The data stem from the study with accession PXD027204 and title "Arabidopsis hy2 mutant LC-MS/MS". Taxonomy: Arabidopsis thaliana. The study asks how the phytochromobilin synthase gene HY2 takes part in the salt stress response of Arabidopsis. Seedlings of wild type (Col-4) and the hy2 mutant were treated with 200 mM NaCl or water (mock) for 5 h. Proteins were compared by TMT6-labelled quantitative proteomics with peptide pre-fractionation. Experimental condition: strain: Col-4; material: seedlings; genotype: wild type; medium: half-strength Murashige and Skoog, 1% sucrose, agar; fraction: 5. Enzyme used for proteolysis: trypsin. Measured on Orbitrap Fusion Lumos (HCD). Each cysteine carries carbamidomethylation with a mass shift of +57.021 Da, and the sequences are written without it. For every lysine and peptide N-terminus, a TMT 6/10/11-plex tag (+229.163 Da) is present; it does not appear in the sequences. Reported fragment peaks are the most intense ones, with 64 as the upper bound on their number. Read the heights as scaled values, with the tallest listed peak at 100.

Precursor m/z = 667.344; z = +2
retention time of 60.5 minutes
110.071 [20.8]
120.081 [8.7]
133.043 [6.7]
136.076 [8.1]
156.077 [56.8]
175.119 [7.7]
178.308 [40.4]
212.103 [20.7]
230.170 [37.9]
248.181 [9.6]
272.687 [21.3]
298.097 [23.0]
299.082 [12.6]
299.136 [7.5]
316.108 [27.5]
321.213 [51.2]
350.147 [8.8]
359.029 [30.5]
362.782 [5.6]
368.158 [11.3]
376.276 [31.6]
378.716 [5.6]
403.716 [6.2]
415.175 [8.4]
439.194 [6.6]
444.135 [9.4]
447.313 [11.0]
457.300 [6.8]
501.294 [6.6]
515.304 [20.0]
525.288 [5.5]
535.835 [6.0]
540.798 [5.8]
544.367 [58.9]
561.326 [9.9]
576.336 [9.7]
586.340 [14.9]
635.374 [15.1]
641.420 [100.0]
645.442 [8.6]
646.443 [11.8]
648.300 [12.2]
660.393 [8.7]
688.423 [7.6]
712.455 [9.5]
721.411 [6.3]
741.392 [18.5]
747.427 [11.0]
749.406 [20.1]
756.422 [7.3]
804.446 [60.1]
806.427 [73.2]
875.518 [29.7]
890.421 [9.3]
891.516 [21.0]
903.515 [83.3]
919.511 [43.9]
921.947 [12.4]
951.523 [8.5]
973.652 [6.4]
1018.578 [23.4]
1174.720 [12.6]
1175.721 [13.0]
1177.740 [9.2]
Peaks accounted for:
156.077  y1 +H
316.108  y2 +C
415.175  y3 +V
515.304  b3 +GID
586.340  b4 +A
749.406  b5 +Y
806.427  b6 +G
919.511  b7 +I
1018.578  b8 +V
298.097  y2-H2O
721.411  a5
891.516  a7
110.071  imm(H)
133.043  imm(C(cam))
136.076  imm(Y)
230.170  tag ion
Match: GIDAYGIVCH (confidence 0.99)
PTMs: only the fixed ones
Elemental formula: C56[13C]4H93N14[15N]O17S
Theoretical neutral mass: 1332.6699 Da
Explained intensity: 32%
Bond coverage: 7 of 9
Measured neutral mass: 1332.673 Da
Peptide ends: one end was not made by the enzyme